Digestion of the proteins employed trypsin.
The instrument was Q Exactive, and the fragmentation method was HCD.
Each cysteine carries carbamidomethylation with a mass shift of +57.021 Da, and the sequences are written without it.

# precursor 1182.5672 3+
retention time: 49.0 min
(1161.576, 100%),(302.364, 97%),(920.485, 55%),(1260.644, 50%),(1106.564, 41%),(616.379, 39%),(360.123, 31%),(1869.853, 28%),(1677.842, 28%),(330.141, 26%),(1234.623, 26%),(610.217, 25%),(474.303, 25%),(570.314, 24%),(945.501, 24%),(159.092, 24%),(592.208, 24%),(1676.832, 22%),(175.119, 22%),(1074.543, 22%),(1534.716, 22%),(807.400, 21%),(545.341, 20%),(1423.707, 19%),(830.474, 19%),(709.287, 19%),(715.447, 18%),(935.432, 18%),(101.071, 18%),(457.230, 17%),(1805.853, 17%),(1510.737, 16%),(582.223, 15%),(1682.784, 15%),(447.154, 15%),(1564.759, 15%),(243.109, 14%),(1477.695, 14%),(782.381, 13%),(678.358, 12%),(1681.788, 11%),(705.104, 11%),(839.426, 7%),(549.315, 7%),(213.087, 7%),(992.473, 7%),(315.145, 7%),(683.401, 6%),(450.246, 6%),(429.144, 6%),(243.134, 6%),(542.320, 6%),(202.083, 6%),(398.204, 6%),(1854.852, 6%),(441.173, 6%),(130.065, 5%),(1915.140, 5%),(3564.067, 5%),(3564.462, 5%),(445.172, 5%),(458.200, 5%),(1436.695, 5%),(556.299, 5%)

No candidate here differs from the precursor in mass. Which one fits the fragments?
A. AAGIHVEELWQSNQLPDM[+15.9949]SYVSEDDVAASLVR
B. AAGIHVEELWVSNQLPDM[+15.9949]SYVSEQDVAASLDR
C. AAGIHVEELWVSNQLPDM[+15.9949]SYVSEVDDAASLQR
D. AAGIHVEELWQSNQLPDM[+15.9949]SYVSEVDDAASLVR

Answer: A (AAGIHVEELWQSNQLPDM[+15.9949]SYVSEDDVAASLVR). Matched b and y ions stand at 23 for A, 7 for B, 7 for C and 21 for D.

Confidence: 99%
Fragment matches: 175.12 y1, 474.30 y4, 545.34 y5, 616.38 y6, 715.45 y7, 830.47 y8, 945.50 y9, 1074.54 y10, 1161.58 y11, 1260.64 y12, 1423.71 y13, 1510.74 y14, 1869.85 y17, 935.43 y17++, 450.25 b5, 549.32 b6, 678.36 b7, 807.40 b8, 920.49 b9, 1106.56 b10, 1234.62 b11, 782.38 b14++, 1676.83 b15, 1805.85 y17-CH4SO, 202.08 internal-SN, 213.09 internal-PD, 243.11 internal-NQ, 243.13 internal-EL, 315.15 internal-WQ, 330.14 internal-QSN, 360.12 internal-PDM[+15.9949], 447.15 internal-PDM[+15.9949]S, 458.20 internal-QSNQ, 610.22 internal-PDM[+15.9949]SY, 709.29 internal-PDM[+15.9949]SYV, 101.07 immonium Q, 159.09 immonium W, 1677.84 b15 isotope